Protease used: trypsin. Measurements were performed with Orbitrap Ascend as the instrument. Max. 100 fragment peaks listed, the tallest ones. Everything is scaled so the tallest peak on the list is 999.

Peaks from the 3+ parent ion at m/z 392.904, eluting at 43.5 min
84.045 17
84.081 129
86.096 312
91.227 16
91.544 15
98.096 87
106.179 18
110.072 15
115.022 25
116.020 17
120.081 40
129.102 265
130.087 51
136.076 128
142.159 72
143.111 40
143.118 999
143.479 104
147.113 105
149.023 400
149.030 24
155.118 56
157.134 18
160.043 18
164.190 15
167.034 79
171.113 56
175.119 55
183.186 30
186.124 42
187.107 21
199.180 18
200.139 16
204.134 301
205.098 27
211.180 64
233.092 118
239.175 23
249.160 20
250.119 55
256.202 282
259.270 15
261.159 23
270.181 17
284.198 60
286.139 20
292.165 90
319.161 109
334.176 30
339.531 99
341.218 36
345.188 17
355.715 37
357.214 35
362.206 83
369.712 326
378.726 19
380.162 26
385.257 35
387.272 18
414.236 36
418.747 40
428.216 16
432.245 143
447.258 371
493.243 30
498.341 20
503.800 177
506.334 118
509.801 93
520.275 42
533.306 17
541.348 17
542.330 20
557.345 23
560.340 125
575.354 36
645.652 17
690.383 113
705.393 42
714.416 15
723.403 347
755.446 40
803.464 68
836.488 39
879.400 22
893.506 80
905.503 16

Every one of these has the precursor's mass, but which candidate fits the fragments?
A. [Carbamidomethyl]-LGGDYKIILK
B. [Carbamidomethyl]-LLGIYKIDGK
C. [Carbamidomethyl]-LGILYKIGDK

B

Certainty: 0.85
What each peak is: 84.081 -> imm(K-NH3); 86.096 -> imm(L/I); 129.102 -> y1-H2O; 130.087 -> y1-NH3; 136.076 -> imm(Y); 143.118 -> a1; 147.113 -> y1; 171.113 -> b1; 186.124 -> y2-H2O; 187.107 -> y2-NH3; 204.134 -> y2; 256.202 -> a2; 284.198 -> b2; 286.139 -> IDG internal; 292.165 -> YK internal; 319.161 -> y3; 334.176 -> GIY internal; 341.218 -> b3; 357.214 -> KID internal; 362.206 -> y6++; 414.236 -> y4-H2O; 418.747 -> y7++; 432.245 -> y4; 447.258 -> y8++; 503.800 -> y9++; 520.275 -> YKID internal; 542.330 -> y5-H2O; 560.340 -> y5; 705.393 -> y6-H2O; 723.403 -> y6; 836.488 -> y7; 893.506 -> y8